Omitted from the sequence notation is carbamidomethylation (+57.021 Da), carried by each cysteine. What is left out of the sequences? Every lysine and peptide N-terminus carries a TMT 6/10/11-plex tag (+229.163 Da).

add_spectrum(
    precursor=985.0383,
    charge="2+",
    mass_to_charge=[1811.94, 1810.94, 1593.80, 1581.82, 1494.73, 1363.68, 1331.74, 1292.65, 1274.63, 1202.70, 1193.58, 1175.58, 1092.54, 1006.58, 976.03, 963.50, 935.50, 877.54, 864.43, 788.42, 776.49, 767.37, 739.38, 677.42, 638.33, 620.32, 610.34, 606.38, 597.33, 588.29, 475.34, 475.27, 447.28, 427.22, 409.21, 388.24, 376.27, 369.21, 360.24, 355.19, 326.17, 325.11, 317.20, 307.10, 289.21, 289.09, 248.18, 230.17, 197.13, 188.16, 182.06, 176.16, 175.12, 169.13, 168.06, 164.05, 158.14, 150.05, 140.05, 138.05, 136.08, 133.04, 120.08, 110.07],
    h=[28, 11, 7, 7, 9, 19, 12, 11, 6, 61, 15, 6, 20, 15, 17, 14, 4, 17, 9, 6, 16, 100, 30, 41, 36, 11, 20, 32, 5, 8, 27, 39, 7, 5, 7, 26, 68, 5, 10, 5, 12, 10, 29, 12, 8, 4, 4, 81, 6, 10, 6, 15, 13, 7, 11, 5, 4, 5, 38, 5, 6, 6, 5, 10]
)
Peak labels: 376.27 y(1), 475.34 y(2), 606.38 y(3), 677.42 y(4), 776.49 y(5), 877.54 y(6), 1006.58 y(7), 1202.70 y(9), 1331.74 y(10), 1581.82 y(12), 317.20 b(1), 388.24 b(2), 475.27 b(3), 638.33 b(4), 767.37 b(5), 864.43 b(6), 963.50 b(7), 1092.54 b(8), 1193.58 b(9), 1292.65 b(10), 1363.68 b(11), 1494.73 b(12), 1593.80 b(13), 620.32 b(4)-H2O, 1175.58 b(9)-H2O, 1274.63 b(10)-H2O, 289.21 a(1), 360.24 a(2), 447.28 a(3), 610.34 a(4), 739.38 a(5), 935.50 a(7), 976.03 prec-H2O^2, 169.13 PV-CO internal, 197.13 PV internal, 326.17 EPV internal, 427.22 PVET internal, 136.08 immonium Y, 230.17 whole tag
Proposed peptides:
- SASYEPVETVAMVK (near certain)
Modified residues: only the fixed ones | Calculated mass: 1968.0644 Da | Explained intensity: 78% | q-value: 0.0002 | Residues whose order the peaks leave open: none

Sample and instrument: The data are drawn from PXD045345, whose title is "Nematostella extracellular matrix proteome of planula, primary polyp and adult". Organism(s): Nematostella vectensis. Conditions of this sample: material: decellularized mesoglea (extracellular matrix). Protease: trypsin. Instrument = Q Exactive.